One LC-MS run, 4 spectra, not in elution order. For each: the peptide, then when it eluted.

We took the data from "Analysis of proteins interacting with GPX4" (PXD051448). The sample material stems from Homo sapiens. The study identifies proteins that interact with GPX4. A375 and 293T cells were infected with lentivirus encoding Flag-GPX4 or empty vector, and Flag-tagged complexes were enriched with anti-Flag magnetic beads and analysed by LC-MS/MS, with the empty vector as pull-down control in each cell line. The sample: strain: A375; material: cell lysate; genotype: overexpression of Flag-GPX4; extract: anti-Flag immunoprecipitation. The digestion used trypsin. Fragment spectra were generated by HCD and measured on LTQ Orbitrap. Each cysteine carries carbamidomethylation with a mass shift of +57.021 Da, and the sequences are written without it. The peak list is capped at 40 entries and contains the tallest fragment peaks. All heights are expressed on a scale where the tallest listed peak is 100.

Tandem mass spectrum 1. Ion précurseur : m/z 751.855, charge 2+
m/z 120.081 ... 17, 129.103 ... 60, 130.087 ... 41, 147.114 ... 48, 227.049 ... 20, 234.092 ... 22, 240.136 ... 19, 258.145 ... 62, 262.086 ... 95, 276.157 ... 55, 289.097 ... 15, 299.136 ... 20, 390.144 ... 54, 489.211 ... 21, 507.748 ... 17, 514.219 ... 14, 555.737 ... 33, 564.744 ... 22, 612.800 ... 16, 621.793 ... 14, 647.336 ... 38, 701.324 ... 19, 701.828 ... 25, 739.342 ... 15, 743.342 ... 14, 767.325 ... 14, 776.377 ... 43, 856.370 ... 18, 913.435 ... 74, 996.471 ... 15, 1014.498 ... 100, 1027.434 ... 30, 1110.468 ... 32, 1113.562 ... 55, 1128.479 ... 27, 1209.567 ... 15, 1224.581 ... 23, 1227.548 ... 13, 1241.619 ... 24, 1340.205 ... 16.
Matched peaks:
147.114 y1 +K
276.157 y2 +E
647.336 y6
776.377 y7 +E
913.435 y8 +H
1014.498 y9 +T
507.748 y9^2
1113.562 y10 +V
1241.619 y11 +Q
701.324 y12^2 +C
262.086 b2 +TC
390.144 b3 +Q
489.211 b4 +V
856.370 b7 +THE
1027.434 b9 +GN
514.219 b9^2
1128.479 b10 +T
564.744 b10^2
1227.548 b11 +V
129.103 y1-H2O
130.087 y1-NH3
258.145 y2-H2O
996.471 y9-H2O
1224.581 y11-NH3
612.800 y11-NH3^2
1110.468 b10-H2O
555.737 b10-H2O^2
234.092 a2
743.342 precursor-NH3^2
289.097 internal-CQ
701.828 y12^2+i
Top hit: TCQVTHEGNTVEK, 90%
Recorded at 18.5 min

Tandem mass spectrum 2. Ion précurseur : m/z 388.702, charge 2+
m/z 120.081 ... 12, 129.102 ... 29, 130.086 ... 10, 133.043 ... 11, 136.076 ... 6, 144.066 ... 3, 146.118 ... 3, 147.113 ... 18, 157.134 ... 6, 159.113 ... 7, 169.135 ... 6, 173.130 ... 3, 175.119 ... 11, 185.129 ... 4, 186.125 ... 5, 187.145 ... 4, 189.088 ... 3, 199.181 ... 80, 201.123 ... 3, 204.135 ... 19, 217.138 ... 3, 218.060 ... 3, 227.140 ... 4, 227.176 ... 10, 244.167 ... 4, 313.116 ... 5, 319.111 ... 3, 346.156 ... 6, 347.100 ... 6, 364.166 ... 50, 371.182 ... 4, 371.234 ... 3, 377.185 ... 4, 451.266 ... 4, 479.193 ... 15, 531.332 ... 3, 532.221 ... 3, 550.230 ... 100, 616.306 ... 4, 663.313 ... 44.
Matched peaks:
147.113 y1 +K
204.135 y2 +G
364.166 y3 +C
479.193 y4 +D
550.230 y5 +A
663.313 y6 +I
227.176 b2 +II
129.102 y1-H2O
130.086 y1-NH3
186.125 y2-H2O
346.156 y3-H2O
532.221 y5-H2O
199.181 a2
157.134 internal-IA-CO
185.129 internal-IA
218.060 internal-CG
347.100 internal-ADC
133.043 Imm-C(cam)
Top hit: IIADCGK, 99%
Recorded at 20.1 min

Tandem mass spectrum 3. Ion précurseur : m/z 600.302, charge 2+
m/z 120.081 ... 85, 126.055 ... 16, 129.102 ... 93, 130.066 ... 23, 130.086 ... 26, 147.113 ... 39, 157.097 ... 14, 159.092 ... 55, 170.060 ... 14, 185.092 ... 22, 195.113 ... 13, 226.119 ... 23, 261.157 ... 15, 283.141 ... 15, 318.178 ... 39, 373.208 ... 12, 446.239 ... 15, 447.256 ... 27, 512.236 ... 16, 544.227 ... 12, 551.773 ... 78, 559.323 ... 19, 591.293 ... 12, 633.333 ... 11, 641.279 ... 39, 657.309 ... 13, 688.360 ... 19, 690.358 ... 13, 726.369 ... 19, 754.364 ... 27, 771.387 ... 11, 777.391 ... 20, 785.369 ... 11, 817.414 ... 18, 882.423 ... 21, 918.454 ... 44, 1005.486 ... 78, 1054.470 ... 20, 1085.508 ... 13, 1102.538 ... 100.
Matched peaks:
147.113 y1 +K
261.157 y2 +N
318.178 y3 +G
446.239 y4 +Q
559.323 y5 +L
688.360 y6 +E
817.414 y7 +E
918.454 y8 +T
1005.486 y9 +S
1102.538 y10 +P
551.773 y10^2
195.113 b2 +PP
512.236 b5 +STE
641.279 b6 +E
754.364 b7 +L
882.423 b8 +Q
129.102 y1-H2O
130.086 y1-NH3
1085.508 y10-NH3
726.369 a7
591.293 precursor-H2O^2
157.097 internal-PS-CO
185.092 internal-PS
544.227 internal-PSTEE
657.309 internal-PSTEEL
Top hit: PPSTEELQGNK, 99%
Recorded at 63.6 min

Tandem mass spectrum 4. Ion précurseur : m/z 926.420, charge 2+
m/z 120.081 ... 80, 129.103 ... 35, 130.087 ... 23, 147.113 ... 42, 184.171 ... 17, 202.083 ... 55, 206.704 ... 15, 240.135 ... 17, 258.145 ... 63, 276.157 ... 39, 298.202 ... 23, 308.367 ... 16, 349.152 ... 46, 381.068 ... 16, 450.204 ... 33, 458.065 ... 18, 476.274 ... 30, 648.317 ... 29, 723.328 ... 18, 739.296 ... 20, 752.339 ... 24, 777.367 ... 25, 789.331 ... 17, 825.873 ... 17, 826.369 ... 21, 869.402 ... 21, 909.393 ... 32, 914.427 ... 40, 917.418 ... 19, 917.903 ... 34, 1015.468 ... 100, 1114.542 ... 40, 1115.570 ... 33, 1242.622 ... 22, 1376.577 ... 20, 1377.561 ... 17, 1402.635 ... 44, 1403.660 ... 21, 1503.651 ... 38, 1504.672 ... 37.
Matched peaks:
147.113 y1 +K
276.157 y2 +E
476.274 y4 +TV
648.317 y6 +GD
777.367 y7 +E
914.427 y8 +H
1015.468 y9 +T
1114.542 y10 +V
1402.635 y12 +CQ
1503.651 y13 +T
752.339 y13^2
825.873 y14^2 +F
869.402 y15^2 +S
202.083 b2 +NS
349.152 b3 +F
450.204 b4 +T
1376.577 b12
739.296 b13^2 +T
129.103 y1-H2O
130.087 y1-NH3
258.145 y2-H2O
917.418 precursor-H2O^2
917.903 precursor-NH3^2
120.081 Imm-F
826.369 y14^2+i
Top hit: NSFTCQVTHEGDTVEK, 99%
Recorded at 21.1 min